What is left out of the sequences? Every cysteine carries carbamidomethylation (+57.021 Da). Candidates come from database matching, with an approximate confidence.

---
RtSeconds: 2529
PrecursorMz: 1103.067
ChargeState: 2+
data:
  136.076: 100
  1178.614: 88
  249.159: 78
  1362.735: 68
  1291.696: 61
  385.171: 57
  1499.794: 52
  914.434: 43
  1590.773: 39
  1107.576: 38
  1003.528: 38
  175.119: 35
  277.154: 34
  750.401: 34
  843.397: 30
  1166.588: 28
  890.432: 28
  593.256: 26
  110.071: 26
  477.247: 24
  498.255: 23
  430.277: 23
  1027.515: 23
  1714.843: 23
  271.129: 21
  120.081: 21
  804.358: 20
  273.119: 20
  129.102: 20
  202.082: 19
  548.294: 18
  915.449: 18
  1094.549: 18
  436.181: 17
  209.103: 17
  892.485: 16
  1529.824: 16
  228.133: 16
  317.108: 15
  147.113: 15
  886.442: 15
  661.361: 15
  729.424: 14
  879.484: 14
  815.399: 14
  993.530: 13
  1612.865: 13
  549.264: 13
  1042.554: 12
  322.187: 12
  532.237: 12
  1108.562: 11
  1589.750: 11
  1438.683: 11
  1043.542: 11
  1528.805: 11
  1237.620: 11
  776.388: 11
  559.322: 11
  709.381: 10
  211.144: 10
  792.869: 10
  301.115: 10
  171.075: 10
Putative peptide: LYSNDIHAIANTYGIEAALR (prob. 99%)
Calculated mass: 2204.1226 Da
Protein: DNA-directed RNA polymerase I subunit RPA1 (POLR1A, O95602)
Protein positions: 1600-1619
Protein's organism: Homo sapiens
Order not shown by the fragments: L1-Y2, S3-D5, G14-I15, A17-L19
Fragment annotation: 110.071 is immonium H, 136.076 is immonium Y, 175.119 is y1, 202.082 is int. SN, 209.103 is int. HA, 249.159 is a2, 277.154 is b2, 317.108 is int. SND, 322.187 is int. IHA, 430.277 is y4, 436.181 is int. NTYG, 559.322 is y5, 593.256 is b5, 729.424 is y7, 750.401 is y14^2, 815.399 is b15-NH3^2, 843.397 is b7, 886.442 is a8, 892.485 is y8, 914.434 is b8, 993.530 is y9, 1027.515 is b9, 1094.549 is precursor-NH3^2, 1107.576 is y10, 1178.614 is y11, 1291.696 is y12, 1362.735 is y13, 1499.794 is y14, 1612.865 is y15

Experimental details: Taxon: Homo sapiens. The experiment used HCD for fragmentation.